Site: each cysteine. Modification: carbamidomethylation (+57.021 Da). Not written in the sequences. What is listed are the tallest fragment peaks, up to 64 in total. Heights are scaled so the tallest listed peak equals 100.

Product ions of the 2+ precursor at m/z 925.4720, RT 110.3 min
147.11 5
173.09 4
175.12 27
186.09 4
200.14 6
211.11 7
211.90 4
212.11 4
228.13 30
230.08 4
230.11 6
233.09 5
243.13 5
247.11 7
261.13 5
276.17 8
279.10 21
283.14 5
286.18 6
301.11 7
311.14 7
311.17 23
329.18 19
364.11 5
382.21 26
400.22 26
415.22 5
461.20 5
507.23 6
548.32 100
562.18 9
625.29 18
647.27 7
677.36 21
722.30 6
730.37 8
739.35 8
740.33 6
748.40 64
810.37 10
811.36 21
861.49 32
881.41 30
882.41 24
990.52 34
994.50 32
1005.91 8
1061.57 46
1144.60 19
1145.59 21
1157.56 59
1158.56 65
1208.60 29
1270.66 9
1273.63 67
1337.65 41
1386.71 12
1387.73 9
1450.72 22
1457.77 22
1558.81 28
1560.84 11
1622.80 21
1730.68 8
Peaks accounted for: 175.12 -> y1 +R, 548.32 -> y4 +PYI, 677.36 -> y5 +E, 748.40 -> y6 +A, 861.49 -> y7 +I, 990.52 -> y8 +E, 1061.57 -> y9 +A, 1208.60 -> y10 +M[+15.9949], 1337.65 -> y11 +E, 1450.72 -> y12 +I, 1622.80 -> y14 +TA, 228.13 -> b2 +VQ, 329.18 -> b3 +T, 400.22 -> b4 +A, 1144.60 -> y10-CH4SO, 1273.63 -> y11-CH4SO, 1457.77 -> y13-CH4SO, 1558.81 -> y14-CH4SO, 211.11 -> b2-NH3, 311.17 -> b3-H2O, 382.21 -> b4-H2O, 200.14 -> a2, 173.09 -> int TA, 230.11 -> int QT, 243.13 -> int IE, 286.18 -> int TAI, 415.22 -> int TAIE, 461.20 -> int AIEM[+15.9949]
Proposed sequence: VQTAIEM[+15.9949]AEIAEPYIR [99%]
PTMs: oxidation on M7; Chemical formula: C81H132N20O27S; Calculated monoisotopic mass: 1848.9292 Da; Precursor mass error: +0.2 ppm; Bond coverage: 12 of 15; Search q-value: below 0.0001; Species: Bdellovibrio bacteriovorus; Stretches of unproven order: V1-Q2, P13-I15

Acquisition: The sample: organism: Bdellovibrio bacteriovorus; material: cells; extract: whole cell extract; method: Q Exactive, HCD, 120 min gradient. Protein digestion was performed with trypsin. Fragmentation by HCD.